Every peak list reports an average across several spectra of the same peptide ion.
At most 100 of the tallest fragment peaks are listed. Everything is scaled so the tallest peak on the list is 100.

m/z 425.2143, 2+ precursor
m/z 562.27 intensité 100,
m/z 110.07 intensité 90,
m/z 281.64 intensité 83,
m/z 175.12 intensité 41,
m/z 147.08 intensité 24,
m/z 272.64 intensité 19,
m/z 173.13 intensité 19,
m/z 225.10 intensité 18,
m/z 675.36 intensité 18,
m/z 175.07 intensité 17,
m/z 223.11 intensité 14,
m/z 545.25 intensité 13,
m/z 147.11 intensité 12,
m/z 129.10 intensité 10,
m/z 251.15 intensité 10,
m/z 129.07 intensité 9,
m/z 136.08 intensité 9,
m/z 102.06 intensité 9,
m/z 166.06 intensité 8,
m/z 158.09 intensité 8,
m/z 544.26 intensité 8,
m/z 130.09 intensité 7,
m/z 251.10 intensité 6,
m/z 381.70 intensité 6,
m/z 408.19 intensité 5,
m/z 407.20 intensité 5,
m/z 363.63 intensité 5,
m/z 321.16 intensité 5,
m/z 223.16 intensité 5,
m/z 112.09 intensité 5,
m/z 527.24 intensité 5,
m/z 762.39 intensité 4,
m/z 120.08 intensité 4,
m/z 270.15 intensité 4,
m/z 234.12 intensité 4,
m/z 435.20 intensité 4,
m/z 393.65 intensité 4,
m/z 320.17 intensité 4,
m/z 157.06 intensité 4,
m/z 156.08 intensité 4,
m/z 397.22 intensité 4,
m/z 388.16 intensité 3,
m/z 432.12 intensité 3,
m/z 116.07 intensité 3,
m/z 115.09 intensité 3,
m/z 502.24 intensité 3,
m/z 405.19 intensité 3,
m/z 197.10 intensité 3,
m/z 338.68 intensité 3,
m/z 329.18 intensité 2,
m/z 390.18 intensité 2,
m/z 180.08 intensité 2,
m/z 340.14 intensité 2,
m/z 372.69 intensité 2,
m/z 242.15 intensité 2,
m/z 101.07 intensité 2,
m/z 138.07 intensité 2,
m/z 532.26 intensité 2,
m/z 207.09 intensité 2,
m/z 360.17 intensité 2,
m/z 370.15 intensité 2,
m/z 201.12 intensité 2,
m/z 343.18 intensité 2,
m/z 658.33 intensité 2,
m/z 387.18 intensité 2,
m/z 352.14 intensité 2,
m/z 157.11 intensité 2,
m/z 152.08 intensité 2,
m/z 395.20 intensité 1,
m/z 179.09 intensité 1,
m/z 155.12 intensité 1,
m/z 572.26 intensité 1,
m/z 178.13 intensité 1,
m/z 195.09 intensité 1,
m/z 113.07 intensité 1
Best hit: SSIHSYR
ID confidence: 95%
Formula: C36H56N12O12
Share of listed intensity explained: 80%
Bond coverage: 4 of 6
Organism: Escherichia coli
Order not shown by the fragments: H4-Y6
Fragment matches: 175.12 y1, 562.27 y4, 281.64 y4^2+, 675.36 y5, 762.39 y6, 381.70 y6^2+, 175.07 b2, 157.11 y1-H2O, 158.09 y1-NH3, 320.17 y2-H2O, 321.16 y2-NH3, 408.19 y3-NH3, 544.26 y4-H2O, 545.25 y4-NH3, 272.64 y4-H2O^2+, 658.33 y5-NH3, 329.18 y5-H2O^2+, 372.69 y6-H2O^2+, 157.06 b2-H2O, 270.15 b3-H2O, 407.20 b4-H2O, 147.08 a2, 173.13 internal-SI-CO, 197.10 internal-HS-CO, 201.12 internal-SI, 207.09 internal-HS-H2O, 223.11 internal-SY-CO, 223.16 internal-IH-CO, 225.10 internal-HS, 251.10 internal-SY, 251.15 internal-IH, 370.15 internal-HSY-H2O, 388.16 internal-HSY, 110.07 immonium H, 112.09 immonium R-NH3, 136.08 immonium Y

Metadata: The sample was prepared from Escherichia coli. Method used for fragmentation: HCD.